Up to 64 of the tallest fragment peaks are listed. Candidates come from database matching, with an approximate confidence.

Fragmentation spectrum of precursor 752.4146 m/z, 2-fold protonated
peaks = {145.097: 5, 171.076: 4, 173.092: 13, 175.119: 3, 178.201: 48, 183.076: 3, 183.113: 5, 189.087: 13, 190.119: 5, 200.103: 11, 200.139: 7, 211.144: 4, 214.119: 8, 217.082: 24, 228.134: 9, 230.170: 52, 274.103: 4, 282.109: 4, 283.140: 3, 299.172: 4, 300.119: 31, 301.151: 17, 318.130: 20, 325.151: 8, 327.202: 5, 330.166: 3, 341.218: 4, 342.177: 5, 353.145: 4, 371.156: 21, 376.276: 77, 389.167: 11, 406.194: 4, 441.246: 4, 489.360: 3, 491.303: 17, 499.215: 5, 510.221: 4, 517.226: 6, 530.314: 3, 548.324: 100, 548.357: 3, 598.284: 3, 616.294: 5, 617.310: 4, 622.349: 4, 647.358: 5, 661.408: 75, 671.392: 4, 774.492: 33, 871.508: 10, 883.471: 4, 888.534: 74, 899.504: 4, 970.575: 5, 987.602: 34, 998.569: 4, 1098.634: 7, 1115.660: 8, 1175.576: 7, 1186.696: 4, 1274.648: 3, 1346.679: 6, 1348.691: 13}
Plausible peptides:
  SETAQVNLLGDK[+229.1629]	almost certain, 99%
Mods: a TMT 6/10/11-plex tag on K12
Formula: C61[13C]4H111N16[15N]O23
Calculated monoisotopic mass: 1502.8143 Da
Bonds covered: 10 of 11
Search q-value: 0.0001
Source protein: Peptide-N(4)-(N-acetyl-beta-glucosaminyl)asparagine amidase (Ngly1, Q9JI78)
Protein positions: 584-595
Organism: Mus musculus
Measured neutral mass: 1502.815 Da
Order not shown by the fragments: S1-E2
Ion assignments: 145.097 = internal-TA-CO, 173.092 = internal-TA, 189.087 = a2, 200.103 = internal-AQ, 200.139 = internal-QV-CO, 214.119 = internal-VN, 217.082 = b2, 228.134 = internal-QV, 230.170 = tag ion, 283.140 = internal-TAQ-H2O, 299.172 = internal-AQV, 300.119 = b3-H2O, 301.151 = internal-TAQ, 318.130 = b3, 327.202 = internal-VNL, 341.218 = internal-NLL, 342.177 = internal-QVN, 371.156 = b4-H2O, 376.276 = y1, 389.167 = b4, 491.303 = y2, 499.215 = b5-H2O, 517.226 = b5, 530.314 = y3-H2O, 548.324 = y3, 598.284 = b6-H2O, 616.294 = b6, 661.408 = y4, 774.492 = y5, 871.508 = y6-NH3, 888.534 = y6, 970.575 = y7-NH3, 987.602 = y7, 1098.634 = y8-NH3, 1115.660 = y8, 1186.696 = y9

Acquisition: organism=Mus musculus. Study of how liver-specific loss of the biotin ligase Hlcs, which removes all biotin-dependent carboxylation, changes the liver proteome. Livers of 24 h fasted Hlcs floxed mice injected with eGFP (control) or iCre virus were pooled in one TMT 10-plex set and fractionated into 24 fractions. Recorded for this sample: run type: fraction series; material: liver; genotype: Hlcs floxed; time: 24 h fasted; tmt mix: eGFP-injected control and iCre-injected Hlcs liver knockout; fraction: 19. Enzyme: trypsin. The instrument in this experiment was Orbitrap Fusion Lumos; ions were fragmented by HCD.